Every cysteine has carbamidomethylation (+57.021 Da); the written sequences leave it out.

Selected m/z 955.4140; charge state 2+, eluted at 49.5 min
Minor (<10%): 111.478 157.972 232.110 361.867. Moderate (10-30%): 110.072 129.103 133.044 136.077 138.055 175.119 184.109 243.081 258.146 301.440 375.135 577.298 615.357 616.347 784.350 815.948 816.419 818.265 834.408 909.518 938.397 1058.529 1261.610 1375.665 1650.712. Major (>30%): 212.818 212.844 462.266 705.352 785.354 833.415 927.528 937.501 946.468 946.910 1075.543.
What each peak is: y1 at 175.119 | y4 at 462.266 | y5 at 577.298 | y6 at 705.352 | y7 at 833.415 | y9 at 1075.543 | y10 at 1261.610 | y11 at 1375.665 | y13 at 1650.712 | b3 at 375.135 | y9-NH3 at 1058.529 | b2-NH3 at 243.081 | b6-NH3 at 818.265 | a2 at 232.110 | p-NH3(2+) at 946.910 | imm(C(cam)) at 133.044
What it could be:
1) QMDCNWELQQDSSIR, very high, 99%
Elemental formula: C77H120N24O29S2
Calculated monoisotopic mass: 1908.8094 Da
Precursor error: +2.1 ppm
Bond coverage: 10 of 14
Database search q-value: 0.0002
Species: Danio rerio
Order not fixed by the main ion series: Q1-M2, E7-L8, S12-I14

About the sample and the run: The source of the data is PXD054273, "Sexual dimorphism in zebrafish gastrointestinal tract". The sample under study is from Danio rerio. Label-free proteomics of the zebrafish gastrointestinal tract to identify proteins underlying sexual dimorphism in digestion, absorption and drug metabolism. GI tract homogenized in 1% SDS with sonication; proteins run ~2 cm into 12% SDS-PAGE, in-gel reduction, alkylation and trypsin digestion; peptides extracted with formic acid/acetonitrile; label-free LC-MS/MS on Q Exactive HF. Proteolysis: trypsin. The instrument in this experiment was Q Exactive HF; ions were fragmented by HCD.